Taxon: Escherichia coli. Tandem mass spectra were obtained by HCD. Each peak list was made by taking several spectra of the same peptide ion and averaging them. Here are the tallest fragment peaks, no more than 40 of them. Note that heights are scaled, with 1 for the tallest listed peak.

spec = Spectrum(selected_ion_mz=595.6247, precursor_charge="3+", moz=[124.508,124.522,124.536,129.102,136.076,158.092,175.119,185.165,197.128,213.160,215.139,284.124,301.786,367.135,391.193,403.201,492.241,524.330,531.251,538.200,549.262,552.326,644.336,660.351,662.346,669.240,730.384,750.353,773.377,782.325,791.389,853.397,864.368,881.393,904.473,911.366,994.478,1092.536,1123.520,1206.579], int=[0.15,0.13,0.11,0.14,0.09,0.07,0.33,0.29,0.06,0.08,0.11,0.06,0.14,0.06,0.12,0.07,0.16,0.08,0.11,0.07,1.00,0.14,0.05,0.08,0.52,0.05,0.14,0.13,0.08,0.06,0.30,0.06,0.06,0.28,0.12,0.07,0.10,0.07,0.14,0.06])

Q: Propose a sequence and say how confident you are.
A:
1) IVDNHNGMLELGTSER (prob. 99%)

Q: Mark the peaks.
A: 549.262 y5+, 662.346 y6+, 175.119 y1+, 791.389 y7+, 185.165 a2+, 881.393 b8+, 492.241 y4+, 1123.520 b10+, 750.353 b7+, 904.473 y8+, 391.193 y3+, 531.251 y5-H2O+, 994.478 b9+, 213.160 b2+, 773.377 y7-H2O+, 158.092 y1-NH3+, 1092.536 y10+, 1206.579 y11+, 853.397 a8+, 864.368 b8-NH3+, 367.135 internal DNH, 644.336 y6-H2O+

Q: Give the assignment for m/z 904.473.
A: The annotation at m/z 904.473 is y8+, which stands for the last 8 residues (LELGTSER), charge 1+.

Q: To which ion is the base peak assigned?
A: m/z 549.262: y5+, the last 5 residues (GTSER), charge 1+.

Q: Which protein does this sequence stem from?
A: Sensor histidine kinase EnvZ (envZ, P0AEJ4), residues 412 to 427.